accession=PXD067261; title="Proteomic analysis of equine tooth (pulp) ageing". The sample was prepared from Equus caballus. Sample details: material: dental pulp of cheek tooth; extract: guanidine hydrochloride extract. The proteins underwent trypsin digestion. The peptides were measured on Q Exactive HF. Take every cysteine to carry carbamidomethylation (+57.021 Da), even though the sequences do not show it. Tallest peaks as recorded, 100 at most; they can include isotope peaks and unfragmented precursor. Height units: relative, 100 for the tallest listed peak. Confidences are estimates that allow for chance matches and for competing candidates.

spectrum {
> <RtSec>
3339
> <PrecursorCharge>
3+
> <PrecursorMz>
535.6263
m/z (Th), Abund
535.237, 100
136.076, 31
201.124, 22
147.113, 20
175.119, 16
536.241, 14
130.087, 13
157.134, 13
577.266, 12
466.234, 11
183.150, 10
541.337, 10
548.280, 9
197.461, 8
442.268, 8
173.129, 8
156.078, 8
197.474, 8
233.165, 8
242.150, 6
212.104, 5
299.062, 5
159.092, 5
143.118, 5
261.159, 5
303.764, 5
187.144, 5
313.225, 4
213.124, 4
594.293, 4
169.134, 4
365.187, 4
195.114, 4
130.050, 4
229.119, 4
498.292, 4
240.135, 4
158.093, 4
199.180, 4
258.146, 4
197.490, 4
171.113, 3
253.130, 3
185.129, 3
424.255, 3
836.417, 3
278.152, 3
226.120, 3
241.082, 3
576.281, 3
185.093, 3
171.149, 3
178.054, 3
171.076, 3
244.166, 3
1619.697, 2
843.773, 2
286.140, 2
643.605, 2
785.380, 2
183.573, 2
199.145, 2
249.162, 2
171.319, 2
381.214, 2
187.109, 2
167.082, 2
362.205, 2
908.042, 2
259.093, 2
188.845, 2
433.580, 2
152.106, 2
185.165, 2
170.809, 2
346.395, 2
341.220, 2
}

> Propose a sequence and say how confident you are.
ALKEVVEEIQTSMK, 99%

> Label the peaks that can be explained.
147.113,y1
130.087,y1-17
157.134,a2
577.266,y5-17
466.234,y4
541.337,b5
442.268,b4
313.225,b3
213.124,b4-17^2
594.293,y5
365.187,y3
185.129,b2
424.255,b4-18
836.417,y7
278.152,y2
576.281,y5-18

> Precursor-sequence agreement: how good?
+5.0 ppm, based on a calculated m/z of 535.6236.

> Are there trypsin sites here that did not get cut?
Missed sites: 1, after K3.

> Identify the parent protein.
Cytoskeleton associated protein 4 (CKAP4, F6VUR4), residues 271 to 284.